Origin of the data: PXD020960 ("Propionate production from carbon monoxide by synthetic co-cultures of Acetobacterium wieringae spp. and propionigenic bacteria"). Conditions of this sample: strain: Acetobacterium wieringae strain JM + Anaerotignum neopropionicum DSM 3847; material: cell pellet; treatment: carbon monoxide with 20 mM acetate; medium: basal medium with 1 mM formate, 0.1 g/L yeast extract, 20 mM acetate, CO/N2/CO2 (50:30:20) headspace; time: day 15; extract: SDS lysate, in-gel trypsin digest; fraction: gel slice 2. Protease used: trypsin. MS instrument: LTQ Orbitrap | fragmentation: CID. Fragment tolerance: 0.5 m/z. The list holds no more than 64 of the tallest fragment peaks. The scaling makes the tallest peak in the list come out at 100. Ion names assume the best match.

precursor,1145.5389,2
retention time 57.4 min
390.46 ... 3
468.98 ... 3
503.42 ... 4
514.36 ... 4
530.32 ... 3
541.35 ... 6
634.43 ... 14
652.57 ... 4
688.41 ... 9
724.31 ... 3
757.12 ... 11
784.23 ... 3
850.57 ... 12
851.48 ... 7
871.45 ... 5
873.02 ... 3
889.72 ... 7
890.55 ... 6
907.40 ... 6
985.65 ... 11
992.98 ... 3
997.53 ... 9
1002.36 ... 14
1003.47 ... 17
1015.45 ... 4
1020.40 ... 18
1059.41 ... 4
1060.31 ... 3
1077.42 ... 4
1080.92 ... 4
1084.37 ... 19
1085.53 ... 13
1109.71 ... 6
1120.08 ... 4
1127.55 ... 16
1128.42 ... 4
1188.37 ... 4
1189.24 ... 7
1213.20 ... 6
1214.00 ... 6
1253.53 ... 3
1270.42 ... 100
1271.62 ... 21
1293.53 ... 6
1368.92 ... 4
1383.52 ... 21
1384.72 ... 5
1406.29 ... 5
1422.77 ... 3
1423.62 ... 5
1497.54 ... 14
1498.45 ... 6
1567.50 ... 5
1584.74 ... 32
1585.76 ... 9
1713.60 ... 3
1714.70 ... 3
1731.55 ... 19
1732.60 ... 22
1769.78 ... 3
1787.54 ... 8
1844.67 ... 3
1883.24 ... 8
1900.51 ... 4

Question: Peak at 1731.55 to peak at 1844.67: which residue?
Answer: The step is 113.12; leucine or isoleucine (L/I) has residue mass 113.08 and matches it.

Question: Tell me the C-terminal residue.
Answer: That is lysine (K).

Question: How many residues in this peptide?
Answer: 21 residues long.

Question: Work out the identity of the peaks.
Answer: 634.43 is y5 | 850.57 is y7 +SE | 997.53 is y8 +F | 1084.37 is y9 +S | 1270.42 is y11 +GE | 1383.52 is y12 +I | 1497.54 is y13 +N | 1584.74 is y14 +S | 1731.55 is y15 +F | 1844.67 is y16 +L | 907.40 is b9 | 1020.40 is b10 +I | 1077.42 is b11 +G | 1293.53 is b13 +ES | 1787.54 is b17 | 1253.53 is y11-NH3 | 1567.50 is y14-NH3 | 1713.60 is y15-H2O | 688.41 is b7-H2O | 1002.36 is b10-H2O | 1003.47 is b10-NH3 | 1059.41 is b11-H2O | 1188.37 is b12-H2O | 1423.62 is b14-NH3 | 1769.78 is b17-H2O | 851.48 is y7 13C | 1085.53 is y9 13C | 1271.62 is y11 13C | 1498.45 is y13 13C | 1585.76 is y14 13C | 1732.60 is y15 13C

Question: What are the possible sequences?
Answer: TGEGTLFSNIGESFSEMLNEK
Chance of being right: 0.99

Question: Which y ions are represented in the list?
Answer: y5, y7, y8, y9, y11, y12, y13, y14, y15 and y16.